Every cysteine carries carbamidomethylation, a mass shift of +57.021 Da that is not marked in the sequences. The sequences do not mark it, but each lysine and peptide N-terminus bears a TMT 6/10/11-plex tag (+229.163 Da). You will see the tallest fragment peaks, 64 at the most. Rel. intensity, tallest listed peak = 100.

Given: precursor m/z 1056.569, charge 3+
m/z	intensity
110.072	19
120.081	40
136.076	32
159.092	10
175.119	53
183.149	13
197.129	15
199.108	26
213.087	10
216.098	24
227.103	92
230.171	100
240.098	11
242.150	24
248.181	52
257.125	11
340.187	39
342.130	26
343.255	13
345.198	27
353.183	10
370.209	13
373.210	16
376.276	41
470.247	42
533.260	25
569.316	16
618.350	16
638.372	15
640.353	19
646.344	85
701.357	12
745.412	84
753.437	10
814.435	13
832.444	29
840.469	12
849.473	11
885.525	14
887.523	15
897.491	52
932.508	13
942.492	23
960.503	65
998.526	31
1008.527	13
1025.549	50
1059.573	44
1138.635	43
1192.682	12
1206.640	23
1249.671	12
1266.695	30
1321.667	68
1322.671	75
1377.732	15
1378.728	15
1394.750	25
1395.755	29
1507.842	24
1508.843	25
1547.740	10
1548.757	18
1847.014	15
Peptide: DMGLVSQVFDPEILQQLQGSLAVGHTR
How sure: secure, 99%
PTMs: only the fixed ones; Molecular formula: C136[13C]4H228N37[15N]O43S; Theoretical neutral mass: 3166.6648 Da; Explained intensity: 81%; Residues the ladder does not order: M2-G3, P11-I13, G24-T26
Annotated peaks:
tag ion 230.171
internal-PE 227.103
b4 646.344
b5 745.412
b10+i 1322.671
b10 1321.667
b7 960.503
y1 175.119
y9 897.491
y10 1025.549
b8 1059.573
y11 1138.635
y4 470.247
immonium F 120.081
internal-PEI 340.187
y12 1266.695
y13+i 1395.755
b6 832.444
b1 345.198
internal-PE-CO 199.108
internal-DPE 342.130
y13 1394.750
y14+i 1508.843
b3 533.260
internal-SQ 216.098
y14 1507.842
internal-LQ 242.150
b7-H2O 942.492
b9 1206.640
immonium H 110.072
y6 640.353
a4 618.350
y5 569.316
y17 1847.014
y13-NH3+i 1378.728
y13-NH3 1377.732
b6-H2O 814.435
internal-LQQ 370.209
y10-NH3 1008.527
a7 932.508
y8 840.469
y12-NH3 1249.671
internal-QQ 257.125
y7 753.437
internal-DP 213.087

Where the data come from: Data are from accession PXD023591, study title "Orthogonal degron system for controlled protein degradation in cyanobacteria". Origin (species): Synechococcus elongatus PCC 7942 = FACHB-805. Sample details: strain: PCC 7942; method: TMT labelling, nanoLC-MS/MS Q Exactive HF-X, HCD DDA; mixed conditions: uninduced, 2 h induced, 4 h induced degron system (3 replicates each). The digest was prepared with trypsin.